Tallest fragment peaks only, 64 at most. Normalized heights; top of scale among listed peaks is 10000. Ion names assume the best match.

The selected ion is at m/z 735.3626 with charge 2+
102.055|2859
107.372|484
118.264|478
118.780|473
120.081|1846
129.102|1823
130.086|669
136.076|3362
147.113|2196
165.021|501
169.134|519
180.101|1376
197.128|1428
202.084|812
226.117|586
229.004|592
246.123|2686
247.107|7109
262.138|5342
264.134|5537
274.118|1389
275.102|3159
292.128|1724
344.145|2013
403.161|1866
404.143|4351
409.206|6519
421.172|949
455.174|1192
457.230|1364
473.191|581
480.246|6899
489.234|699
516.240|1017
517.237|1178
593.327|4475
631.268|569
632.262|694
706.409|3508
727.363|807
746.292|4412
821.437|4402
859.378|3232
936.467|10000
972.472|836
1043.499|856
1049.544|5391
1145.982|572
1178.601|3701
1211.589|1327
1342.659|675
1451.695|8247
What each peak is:
y1 +K: 147.113
y2 +D: 262.138
y3 +F: 409.206
y4 +A: 480.246
y5 +L: 593.327
y6 +I: 706.409
y7 +D: 821.437
y8 +D: 936.467
y9 +I: 1049.544
y10 +E: 1178.601
b2 +QY: 292.128
b3 +E: 421.172
y1-H2O: 129.102
y1-NH3: 130.086
b2-H2O: 274.118
b2-NH3: 275.102
b3-H2O: 403.161
b3-NH3: 404.143
b4-H2O: 516.240
b4-NH3: 517.237
b5-H2O: 631.268
b5-NH3: 632.262
b6-H2O: 746.292
b7-H2O: 859.378
b8-H2O: 972.472
b9-H2O: 1043.499
a2: 264.134
internal-IDD: 344.145
internal-IDDI: 457.230
E immonium: 102.055
F immonium: 120.081
Y immonium: 136.076
Suggested sequence: QYEIDDILAFDK (99%)
Modified residues: none; Calculated mass: 1468.7086 Da; Error: +1.4 ppm; Source protein: DUF3298 domain-containing protein (SAMN05444388_101312, A0A1M5G9Z6); Protein positions: 258-269; Precursor neutral mass: 1468.711 Da

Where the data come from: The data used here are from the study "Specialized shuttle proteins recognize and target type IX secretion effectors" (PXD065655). Sample from Flavobacterium johnsoniae. Digestion enzyme: trypsin. Mass spectrometer: Q Exactive Plus. Charge deconvolution was applied to those fragments whose charge was readable.